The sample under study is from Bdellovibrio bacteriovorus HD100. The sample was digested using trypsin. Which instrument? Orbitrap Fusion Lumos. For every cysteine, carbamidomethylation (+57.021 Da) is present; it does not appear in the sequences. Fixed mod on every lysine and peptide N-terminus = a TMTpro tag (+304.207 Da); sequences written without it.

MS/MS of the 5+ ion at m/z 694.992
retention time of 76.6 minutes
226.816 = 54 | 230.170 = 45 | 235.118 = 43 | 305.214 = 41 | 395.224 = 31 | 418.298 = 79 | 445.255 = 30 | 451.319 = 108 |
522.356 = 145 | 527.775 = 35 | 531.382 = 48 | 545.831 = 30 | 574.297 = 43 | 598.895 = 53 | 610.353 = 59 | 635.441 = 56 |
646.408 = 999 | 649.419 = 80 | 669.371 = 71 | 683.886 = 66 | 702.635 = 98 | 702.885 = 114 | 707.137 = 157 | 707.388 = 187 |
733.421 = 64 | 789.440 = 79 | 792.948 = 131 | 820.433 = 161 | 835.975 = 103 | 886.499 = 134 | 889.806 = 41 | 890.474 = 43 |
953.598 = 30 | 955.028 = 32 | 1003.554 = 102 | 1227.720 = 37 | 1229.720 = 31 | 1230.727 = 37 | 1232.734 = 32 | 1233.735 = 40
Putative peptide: LLDPPLHEFVPHTDEETKELAK
Probability correct: 0.99
Protein match: Pyruvate, phosphate dikinase (ppdK, Q6MNT6); Organism: Bdellovibrio bacteriovorus; Residues whose order the peaks leave open: P4-L6, D14-E16, K18-E19
Identified fragments:
646.408,b3
522.356,y2
886.499,y10++
451.319,y1
835.975,y9++
1003.554,y12++
649.419,y6++
418.298,b1
669.371,y12+++
683.886,b9++
733.421,b10++
610.353,b8++
635.441,y3
598.895,y5++
531.382,b2
235.118,int PH
574.297,int PPLHE
305.214,cleaved tag
955.028,y11++
445.255,int PPLH
545.831,b7++
953.598,b6